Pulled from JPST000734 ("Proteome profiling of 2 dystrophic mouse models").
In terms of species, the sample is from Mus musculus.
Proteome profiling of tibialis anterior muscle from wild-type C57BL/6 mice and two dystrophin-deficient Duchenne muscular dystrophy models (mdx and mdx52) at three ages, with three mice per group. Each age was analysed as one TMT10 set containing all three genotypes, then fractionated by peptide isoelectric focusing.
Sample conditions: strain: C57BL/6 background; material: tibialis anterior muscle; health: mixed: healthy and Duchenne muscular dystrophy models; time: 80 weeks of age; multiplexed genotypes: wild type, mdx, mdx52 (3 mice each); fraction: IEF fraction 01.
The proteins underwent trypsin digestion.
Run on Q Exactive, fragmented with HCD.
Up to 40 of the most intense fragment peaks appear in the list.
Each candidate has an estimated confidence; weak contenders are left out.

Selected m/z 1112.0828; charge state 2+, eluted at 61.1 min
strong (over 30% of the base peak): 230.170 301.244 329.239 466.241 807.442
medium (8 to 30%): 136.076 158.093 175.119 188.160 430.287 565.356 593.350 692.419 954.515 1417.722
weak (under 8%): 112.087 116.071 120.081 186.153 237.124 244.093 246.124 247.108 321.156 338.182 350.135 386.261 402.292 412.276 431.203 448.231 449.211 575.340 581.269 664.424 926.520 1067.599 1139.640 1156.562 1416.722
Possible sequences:
1) (tmt)-VTYVDFLAYDILDQYR 0.99
Chemical formula: C102[13C]4H156N21[15N]O30
Calculated mass: 2222.1462 Da
Error: +2.2 ppm
Precursor neutral mass: 2222.151 Da
Assigned peaks: immonium R-NH3 (112.087) | immonium F (120.081) | immonium Y (136.076) | y1-NH3+ (158.093) | y1+ (175.119) | cleaved tag (230.170) | int. DQ (244.093) | a1+ (301.244) | y2-NH3+ (321.156) | b1+ (329.239) | y2+ (338.182) | int. AYD (350.135) | a2+ (402.292) | b2-H2O+ (412.276) | b2+ (430.287) | y3-H2O+ (448.231) | y3-NH3+ (449.211) | y3+ (466.241) | a3+ (565.356) | b3-H2O+ (575.340) | y4+ (581.269) | b3+ (593.350) | a4+ (664.424) | b4+ (692.419) | b5+ (807.442) | a6+ (926.520) | b6+ (954.515) | b7+ (1067.599) | y9+ (1156.562) | b10+ (1416.722) | b10+ iso1 (1417.722)